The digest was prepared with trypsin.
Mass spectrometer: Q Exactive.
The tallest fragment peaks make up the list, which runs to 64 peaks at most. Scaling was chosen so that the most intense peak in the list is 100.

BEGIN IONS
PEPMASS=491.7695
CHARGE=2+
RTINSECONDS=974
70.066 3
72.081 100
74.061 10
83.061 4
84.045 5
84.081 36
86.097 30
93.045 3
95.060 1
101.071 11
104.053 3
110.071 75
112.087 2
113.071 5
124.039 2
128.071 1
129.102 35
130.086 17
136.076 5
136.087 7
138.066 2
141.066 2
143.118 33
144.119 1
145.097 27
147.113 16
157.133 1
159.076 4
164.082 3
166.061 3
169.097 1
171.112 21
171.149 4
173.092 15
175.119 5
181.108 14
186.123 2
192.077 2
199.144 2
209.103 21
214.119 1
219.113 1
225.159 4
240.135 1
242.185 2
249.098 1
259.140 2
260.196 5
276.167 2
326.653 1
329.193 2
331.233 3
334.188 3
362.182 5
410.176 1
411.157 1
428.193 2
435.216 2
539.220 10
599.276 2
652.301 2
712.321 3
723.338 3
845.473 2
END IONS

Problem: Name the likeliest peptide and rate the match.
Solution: HASDQLALK
Probability correct: 99%

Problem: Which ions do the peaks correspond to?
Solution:
- immonium Q-NH3, 84.045
- immonium K-NH3, 84.081
- immonium L/I, 86.097
- immonium Q, 101.071
- immonium H, 110.071
- y(1)-H2O, 129.102
- y(1)-NH3, 130.086
- y(1), 147.113
- a(2), 181.108
- b(2), 209.103
- y(2)-H2O, 242.185
- y(2), 260.196
- b(6)++, 326.653
- y(3), 331.233
- b(4), 411.157
- b(5), 539.220
- b(6), 652.301
- b(7), 723.338
- y(8), 845.473